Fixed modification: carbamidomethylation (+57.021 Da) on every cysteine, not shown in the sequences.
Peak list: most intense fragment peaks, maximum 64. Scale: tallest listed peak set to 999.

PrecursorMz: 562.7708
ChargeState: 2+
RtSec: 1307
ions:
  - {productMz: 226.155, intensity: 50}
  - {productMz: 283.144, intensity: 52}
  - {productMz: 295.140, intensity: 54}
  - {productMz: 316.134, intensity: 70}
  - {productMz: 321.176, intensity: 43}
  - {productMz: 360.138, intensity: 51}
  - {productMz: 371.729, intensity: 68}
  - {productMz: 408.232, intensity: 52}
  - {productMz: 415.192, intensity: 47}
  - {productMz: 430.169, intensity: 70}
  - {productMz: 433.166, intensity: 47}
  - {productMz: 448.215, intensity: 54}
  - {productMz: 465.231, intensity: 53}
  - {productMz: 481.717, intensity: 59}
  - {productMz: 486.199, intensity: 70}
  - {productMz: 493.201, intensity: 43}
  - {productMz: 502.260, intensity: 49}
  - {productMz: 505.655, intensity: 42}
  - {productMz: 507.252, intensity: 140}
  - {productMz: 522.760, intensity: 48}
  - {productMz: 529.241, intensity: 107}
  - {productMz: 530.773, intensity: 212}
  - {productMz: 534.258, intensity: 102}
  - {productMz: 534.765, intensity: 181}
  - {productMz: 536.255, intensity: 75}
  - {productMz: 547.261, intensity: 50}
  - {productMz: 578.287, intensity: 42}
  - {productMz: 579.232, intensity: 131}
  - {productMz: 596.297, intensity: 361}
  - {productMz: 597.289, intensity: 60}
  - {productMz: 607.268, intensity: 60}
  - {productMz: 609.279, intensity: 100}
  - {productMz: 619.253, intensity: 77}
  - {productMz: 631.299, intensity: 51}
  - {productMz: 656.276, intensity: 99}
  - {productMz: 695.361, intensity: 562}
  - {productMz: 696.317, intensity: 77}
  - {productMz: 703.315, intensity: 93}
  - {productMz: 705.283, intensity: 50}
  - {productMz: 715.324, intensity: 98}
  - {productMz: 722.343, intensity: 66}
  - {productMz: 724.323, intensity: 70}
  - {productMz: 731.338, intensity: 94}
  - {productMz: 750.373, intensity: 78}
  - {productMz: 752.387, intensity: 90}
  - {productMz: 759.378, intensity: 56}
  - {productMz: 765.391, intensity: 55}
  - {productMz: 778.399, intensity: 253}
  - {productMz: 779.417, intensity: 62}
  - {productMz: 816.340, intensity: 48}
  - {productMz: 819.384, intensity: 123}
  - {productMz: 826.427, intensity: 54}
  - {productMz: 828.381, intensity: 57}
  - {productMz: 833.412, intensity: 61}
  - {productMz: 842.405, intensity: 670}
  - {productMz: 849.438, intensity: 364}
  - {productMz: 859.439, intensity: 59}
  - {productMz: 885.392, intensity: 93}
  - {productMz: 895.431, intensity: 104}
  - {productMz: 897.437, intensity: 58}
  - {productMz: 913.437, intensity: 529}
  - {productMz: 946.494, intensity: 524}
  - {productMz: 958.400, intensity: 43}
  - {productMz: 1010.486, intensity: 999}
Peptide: GGPAM(+15.99)VQFSSK
How sure: 99%
Calculated mass: 1123.5332 Da
Precursor mass error: -5.5 ppm
Share of listed intensity explained: 61%
Backbone bonds with an ion: 7 of 10
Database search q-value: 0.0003
Annotated peaks: y9 at 1010.49, y7 at 842.41, y6 at 695.36, y8 at 913.44, y9-CH4SO at 946.49, y8-CH4SO at 849.44, y5 at 596.30, y7-CH4SO at 778.40, precursor-CH4SO^2 at 530.77, b6 at 529.24, y8-H2O at 895.43, y10^2 at 534.26, b5 at 430.17, y8-H2O^2 at 448.22, b4 at 283.14, y10-CH4SO^2 at 502.26, y3 at 321.18, y5-H2O at 578.29

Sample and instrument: The digest was prepared with trypsin. Note that the instrument was timsTOF Pro.